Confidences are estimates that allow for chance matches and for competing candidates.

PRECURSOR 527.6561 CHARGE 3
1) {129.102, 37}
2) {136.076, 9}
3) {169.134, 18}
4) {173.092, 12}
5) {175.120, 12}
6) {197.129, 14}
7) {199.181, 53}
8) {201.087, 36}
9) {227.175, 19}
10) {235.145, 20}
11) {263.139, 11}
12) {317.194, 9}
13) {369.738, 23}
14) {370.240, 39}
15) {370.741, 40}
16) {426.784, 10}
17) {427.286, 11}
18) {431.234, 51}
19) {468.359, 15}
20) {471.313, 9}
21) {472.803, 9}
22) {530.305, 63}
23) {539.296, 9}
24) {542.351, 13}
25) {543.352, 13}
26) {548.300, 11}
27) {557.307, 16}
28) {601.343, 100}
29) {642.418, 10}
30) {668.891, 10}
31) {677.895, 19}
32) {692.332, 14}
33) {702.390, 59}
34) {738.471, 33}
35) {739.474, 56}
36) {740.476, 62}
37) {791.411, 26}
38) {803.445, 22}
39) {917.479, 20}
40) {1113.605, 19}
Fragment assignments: y1 (175.120) | y3 (317.194) | y4 (431.234) | y5 (530.305) | y6 (601.343) | y7 (702.390) | y8 (803.445) | y9 (917.479) | y11 (1113.605) | y11^2+ (557.307) | y13^2+ (677.895) | b2 (227.175) | b4 (468.359) | y11-18^2+ (548.300) | y13-18^2+ (668.891) | b3-18^2+ (169.134) | a2 (199.181) | int. TA (173.092) | int. PV (197.129)
Peptide matches:
  IIKLPVNTTAVNAAR, probability 99%
PTMs: none
Precursor error: +3.5 ppm
Cleavages seen: 10 of 14
Taxon: Methanococcus maripaludis

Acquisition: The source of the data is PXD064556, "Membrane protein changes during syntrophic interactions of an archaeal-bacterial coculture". Organisms in this study: Nitratidesulfovibrio vulgaris str. Hildenborough and Methanococcus maripaludis S2. Recorded for this sample: treatment: monoculture; material: whole cells; medium: CCMA medium, anaerobic, 37 °C; time: stationary phase. Digestion of the proteins employed trypsin. Instrument = Orbitrap Exploris 480; fragmentation = HCD.